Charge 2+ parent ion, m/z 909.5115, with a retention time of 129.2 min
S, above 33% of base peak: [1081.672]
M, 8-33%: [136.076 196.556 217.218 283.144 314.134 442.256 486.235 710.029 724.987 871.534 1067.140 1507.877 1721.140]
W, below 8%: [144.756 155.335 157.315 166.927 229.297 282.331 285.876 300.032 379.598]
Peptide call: YFPDTIPLIGVDALKR, probability 60%; none of these, probability 40%
Measured neutral mass: 1817.008 Da
Interpreted peaks: [(136.076, "Imm-Y"), (283.144, "a2"), (314.134, "internal PDT"), (871.534, "y8"), (1081.672, "y10"), (1507.877, "y14")]

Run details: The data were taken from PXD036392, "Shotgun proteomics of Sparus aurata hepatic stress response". The sample was sourced from Sparus aurata. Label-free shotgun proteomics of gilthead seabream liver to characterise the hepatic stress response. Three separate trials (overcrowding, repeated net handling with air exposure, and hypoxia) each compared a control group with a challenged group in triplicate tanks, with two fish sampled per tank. Recorded for this sample: material: liver; trial: net handling; time: 45 days. Enzyme: trypsin. These spectra were measured on Q Exactive.